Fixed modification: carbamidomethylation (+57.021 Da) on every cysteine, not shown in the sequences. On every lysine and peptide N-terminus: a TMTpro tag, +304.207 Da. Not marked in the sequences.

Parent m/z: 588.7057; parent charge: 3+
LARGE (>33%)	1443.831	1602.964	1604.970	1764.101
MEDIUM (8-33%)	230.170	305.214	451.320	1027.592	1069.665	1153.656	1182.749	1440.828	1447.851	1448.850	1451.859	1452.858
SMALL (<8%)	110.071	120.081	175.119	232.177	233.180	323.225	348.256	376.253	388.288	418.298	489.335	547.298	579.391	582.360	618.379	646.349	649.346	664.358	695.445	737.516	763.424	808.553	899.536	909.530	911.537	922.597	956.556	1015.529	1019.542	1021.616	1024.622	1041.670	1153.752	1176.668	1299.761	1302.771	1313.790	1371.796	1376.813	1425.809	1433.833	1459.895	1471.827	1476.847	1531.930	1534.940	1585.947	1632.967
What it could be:
1. KAGGFLMK (0.99)
PTMs: only the fixed ones
Chemical formula: C63[13C]21H141N13[15N]6O18S
Mass error: +0.2 ppm
Share of listed intensity explained: 27%
Organism: Rattus norvegicus
Peptide ends: one end was not made by the enzyme
Order taken from the database: none
Ion assignments: 1764.101: parent; 451.320: y1; 1182.749: b6; 1069.665: b5; 1027.592: y7; 305.214: intact tag; 582.360: y2; 1041.670: a5; 1313.790: b7; 956.556: y6; 695.445: y3; 120.081: imm F; 737.516: b1; 922.597: b4; 899.536: y5; 808.553: b2

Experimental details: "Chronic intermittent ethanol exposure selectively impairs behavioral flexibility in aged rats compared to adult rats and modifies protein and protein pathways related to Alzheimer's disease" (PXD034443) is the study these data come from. Organism: Rattus norvegicus. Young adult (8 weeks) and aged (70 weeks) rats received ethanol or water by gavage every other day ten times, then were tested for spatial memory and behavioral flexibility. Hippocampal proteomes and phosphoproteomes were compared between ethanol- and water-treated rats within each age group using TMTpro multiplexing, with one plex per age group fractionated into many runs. Sample conditions: material: hippocampus; time: aged (70 weeks old at start); tmt mix: ethanol gavage and water gavage rats; fraction: 2. Digestion protease: trypsin. Which instrument? Q Exactive HF.